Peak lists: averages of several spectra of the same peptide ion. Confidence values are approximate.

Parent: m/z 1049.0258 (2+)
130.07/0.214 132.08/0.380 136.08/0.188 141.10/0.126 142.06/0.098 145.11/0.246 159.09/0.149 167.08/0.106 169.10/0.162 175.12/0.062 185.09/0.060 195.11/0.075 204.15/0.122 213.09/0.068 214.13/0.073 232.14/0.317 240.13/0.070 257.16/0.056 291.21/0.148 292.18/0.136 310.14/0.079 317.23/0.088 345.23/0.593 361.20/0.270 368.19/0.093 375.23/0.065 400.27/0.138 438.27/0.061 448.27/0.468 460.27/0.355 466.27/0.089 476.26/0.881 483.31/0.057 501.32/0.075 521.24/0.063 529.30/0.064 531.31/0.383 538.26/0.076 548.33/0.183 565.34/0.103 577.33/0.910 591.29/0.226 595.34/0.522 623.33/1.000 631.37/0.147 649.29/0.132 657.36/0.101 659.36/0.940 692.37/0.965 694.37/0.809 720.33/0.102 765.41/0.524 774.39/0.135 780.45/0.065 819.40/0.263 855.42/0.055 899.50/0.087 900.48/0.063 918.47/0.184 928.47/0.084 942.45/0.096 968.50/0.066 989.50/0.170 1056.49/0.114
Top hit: (itraq4)-SLMFAAYLNSYDTTLSR
Reliability: almost certain, 99%
Formula: C91[13C]3H145N22[15N]O29S; Theoretical neutral mass: 2096.0370 Da; Intensity explained: 49%; Cleavages seen: 13 of 16; Protein match: P-type sodium-transporting ATPase4 (ATP4, A0A143ZZK9); Location: 546-562; Species: Plasmodium falciparum
Fragment annotation: 175.12 -> y(1); 375.23 -> y(3); 577.33 -> y(5); 855.42 -> y(7); 942.45 -> y(8); 1056.49 -> y(9); 232.14 -> b(1); 345.23 -> b(2); 476.26 -> b(3); 623.33 -> b(4); 694.37 -> b(5); 765.41 -> b(6); 928.47 -> b(7); 204.15 -> a(1); 317.23 -> a(2); 448.27 -> a(3); 595.34 -> a(4); 900.48 -> a(7); 136.08 -> immonium Y; 145.11 -> whole tag

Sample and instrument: Organism: Plasmodium falciparum. The experiment used HCD for fragmentation.